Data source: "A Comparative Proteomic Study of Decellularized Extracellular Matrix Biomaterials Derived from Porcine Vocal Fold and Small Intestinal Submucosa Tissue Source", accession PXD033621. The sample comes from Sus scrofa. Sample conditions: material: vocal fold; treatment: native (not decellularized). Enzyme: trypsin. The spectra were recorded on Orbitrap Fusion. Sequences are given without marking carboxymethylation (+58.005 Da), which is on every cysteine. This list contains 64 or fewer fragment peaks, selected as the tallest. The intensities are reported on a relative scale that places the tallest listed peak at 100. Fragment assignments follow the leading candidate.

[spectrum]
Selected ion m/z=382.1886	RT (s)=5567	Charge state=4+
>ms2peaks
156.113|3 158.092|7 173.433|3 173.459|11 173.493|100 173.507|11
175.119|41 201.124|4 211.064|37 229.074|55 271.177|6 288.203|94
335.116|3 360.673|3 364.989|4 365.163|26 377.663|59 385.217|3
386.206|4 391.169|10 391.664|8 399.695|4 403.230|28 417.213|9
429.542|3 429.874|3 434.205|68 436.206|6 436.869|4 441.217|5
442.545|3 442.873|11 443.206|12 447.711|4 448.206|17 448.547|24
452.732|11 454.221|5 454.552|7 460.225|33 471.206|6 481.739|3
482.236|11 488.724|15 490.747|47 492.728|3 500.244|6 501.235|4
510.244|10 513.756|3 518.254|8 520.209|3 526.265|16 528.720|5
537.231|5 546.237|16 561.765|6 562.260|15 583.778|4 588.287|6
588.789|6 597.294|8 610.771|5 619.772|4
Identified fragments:
175.119 → y1+
288.203 → y2+
403.230 → y3+
597.294 → y11++
158.092 → y1-NH3+
271.177 → y2-NH3+
385.217 → y3-H2O+
386.206 → y3-NH3+
588.287 → y11-H2O++
588.789 → y11-NH3++
Sequence: FGQGSGPILLDDLR + a calcium ion in place of two protons (+37.947 Da) (site open) (possible)